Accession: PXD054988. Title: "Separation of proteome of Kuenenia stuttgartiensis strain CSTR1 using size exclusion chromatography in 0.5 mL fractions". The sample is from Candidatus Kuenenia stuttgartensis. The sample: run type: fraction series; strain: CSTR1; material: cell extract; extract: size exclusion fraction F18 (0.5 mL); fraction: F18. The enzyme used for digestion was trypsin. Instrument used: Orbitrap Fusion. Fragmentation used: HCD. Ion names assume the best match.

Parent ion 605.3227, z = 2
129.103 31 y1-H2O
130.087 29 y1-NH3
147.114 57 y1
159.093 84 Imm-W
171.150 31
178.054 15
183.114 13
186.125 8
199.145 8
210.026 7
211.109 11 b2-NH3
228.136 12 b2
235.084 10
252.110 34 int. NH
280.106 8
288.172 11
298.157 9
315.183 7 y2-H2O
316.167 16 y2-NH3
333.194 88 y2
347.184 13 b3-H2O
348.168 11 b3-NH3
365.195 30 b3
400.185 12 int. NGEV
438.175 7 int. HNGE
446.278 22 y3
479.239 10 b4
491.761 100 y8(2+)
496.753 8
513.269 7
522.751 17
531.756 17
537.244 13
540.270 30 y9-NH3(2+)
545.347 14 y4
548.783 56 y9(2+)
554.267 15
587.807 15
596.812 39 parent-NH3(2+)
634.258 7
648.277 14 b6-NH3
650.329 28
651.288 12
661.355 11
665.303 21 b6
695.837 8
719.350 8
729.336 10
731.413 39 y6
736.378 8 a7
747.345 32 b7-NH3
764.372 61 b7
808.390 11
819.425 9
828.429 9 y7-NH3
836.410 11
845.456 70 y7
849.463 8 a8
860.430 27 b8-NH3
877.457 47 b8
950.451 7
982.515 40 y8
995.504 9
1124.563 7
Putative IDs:
* INHNGEVLWK | near certain
Modified residues: none | Formula: C55H84N16O15 | Calculated monoisotopic mass: 1208.6302 Da | Precursor mass error: +0.5 ppm | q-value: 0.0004 | Species: Kuenenia stuttgartiensis | Measured neutral mass: 1208.631 Da